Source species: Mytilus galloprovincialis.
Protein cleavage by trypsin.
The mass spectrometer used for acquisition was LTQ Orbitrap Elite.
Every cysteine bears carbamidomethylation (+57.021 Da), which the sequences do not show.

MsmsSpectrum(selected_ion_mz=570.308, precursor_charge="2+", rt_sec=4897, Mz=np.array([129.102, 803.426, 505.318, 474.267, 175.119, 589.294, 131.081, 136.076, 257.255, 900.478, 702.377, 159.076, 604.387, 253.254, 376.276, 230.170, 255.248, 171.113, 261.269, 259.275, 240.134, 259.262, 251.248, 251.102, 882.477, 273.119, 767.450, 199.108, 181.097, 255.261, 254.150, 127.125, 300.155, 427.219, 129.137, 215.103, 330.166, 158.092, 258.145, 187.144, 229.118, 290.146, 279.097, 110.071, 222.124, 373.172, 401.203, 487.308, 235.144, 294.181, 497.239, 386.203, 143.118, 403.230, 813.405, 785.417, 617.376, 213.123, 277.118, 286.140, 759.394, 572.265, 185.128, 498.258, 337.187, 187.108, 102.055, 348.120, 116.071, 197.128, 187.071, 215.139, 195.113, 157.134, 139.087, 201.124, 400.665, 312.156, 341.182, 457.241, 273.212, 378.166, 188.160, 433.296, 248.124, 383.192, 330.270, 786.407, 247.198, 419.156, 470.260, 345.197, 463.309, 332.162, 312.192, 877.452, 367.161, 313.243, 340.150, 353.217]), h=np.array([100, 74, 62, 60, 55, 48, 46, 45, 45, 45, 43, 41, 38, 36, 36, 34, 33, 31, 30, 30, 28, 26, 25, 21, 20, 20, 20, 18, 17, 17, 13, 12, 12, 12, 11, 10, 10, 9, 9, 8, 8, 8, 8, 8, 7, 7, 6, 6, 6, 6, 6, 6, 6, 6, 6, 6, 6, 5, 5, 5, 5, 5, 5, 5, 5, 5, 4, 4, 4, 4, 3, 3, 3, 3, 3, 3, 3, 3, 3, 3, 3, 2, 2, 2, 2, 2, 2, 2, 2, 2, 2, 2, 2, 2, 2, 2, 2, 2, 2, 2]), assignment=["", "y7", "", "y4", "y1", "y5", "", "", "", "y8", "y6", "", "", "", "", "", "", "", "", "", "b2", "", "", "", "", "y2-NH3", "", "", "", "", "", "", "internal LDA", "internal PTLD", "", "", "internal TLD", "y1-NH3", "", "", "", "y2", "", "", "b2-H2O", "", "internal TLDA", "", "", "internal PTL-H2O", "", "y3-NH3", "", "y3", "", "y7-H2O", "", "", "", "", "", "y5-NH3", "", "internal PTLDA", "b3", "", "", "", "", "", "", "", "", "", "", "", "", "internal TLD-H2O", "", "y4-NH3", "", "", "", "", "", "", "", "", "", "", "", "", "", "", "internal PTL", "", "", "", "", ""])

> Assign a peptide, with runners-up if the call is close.
  [Gln->pyro-Glu]-QKPTLDAIDR	near certain, 99%

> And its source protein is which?
Transglutaminase-like domain-containing protein (MGAL_10B086807, A0A8B6H439), residues 638 to 647.

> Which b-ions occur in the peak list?
b2 and b3.

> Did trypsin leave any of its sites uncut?
None.